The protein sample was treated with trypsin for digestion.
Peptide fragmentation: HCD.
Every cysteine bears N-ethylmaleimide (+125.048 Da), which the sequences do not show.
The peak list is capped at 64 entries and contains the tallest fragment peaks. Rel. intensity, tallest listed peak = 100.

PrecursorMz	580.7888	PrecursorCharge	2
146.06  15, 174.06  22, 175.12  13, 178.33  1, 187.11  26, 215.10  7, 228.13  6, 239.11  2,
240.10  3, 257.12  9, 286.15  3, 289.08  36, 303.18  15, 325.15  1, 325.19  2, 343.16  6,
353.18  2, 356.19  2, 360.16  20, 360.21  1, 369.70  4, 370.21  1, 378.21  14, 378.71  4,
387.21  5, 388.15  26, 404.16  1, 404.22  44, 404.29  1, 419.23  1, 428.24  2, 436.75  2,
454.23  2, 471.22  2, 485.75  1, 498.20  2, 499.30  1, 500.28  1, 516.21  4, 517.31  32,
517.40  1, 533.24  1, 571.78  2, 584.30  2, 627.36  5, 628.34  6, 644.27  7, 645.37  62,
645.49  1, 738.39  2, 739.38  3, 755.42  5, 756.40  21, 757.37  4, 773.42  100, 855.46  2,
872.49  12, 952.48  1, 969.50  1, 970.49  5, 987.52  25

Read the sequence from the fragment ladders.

The 2+ precursor ion, m/z 580.7888, has neutral mass 1159.563 Da.

Here is the y series, read from the C-terminus and starting from water plus a proton (19.018):
y1 175.12: +156.10 = R
y2 303.18: +128.06 = Q
y3 404.22: +101.04 = T
y4 517.31: +113.09 = L/I
y5 645.37: +128.06 = Q
y6 773.42: +128.05 = Q
y7 872.49: +99.07 = V
y8 987.52: +115.03 = D
From the end of the y ladder to the whole peptide (MH+): 173.05 = M with the terminal +42.01

b series, N-terminal end first, starting from the mass of a proton (1.007):
b1 174.06: +173.05 = M with the terminal +42.01
b2 289.08: +115.02 = D
b3 388.15: +99.07 = V
b4 516.21: +128.06 = Q
b5 644.27: +128.06 = Q

The peptide in the match is (ac)-MDVQQLTQR, at 1159.566 Da by calculation. These steps cannot tell L from I.

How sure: high, 99%
Fragment annotation: 773.42 [y6] | 645.37 [y5] | 404.22 [y3] | 289.08 [b2] | 517.31 [y4] | 388.15 [b3] | 187.11 [internal-DV-CO] | 987.52 [y8] | 174.06 [b1] | 756.40 [y6-NH3] | 360.16 [a3] | 146.06 [a1] | 303.18 [y2] | 378.21 [y6-H2O 2+] | 175.12 [y1] | 872.49 [y7] | 257.12 [internal-QQ] | 215.10 [internal-DV] | 644.27 [b5] | 228.13 [internal-VQ] | 343.16 [internal-DVQ] | 628.34 [y5-NH3] | 755.42 [y6-H2O] | 970.49 [y8-NH3] | 387.21 [y6 2+] | 627.36 [y5-H2O] | 516.21 [b4] | 378.71 [y6-NH3 2+] | 286.15 [y2-NH3] | 428.24 [y7-NH3 2+] | 436.75 [y7 2+] | 571.78 [precursor-H2O 2+] | 855.46 [y7-NH3] | 471.22 [internal-DVQQ] | 356.19 [internal-VQQ] | 498.20 [b4-H2O] | 485.75 [y8-NH3 2+] | 969.50 [y8-H2O] | 499.30 [y4-H2O] | 500.28 [y4-NH3] | 370.21 [internal-QQL]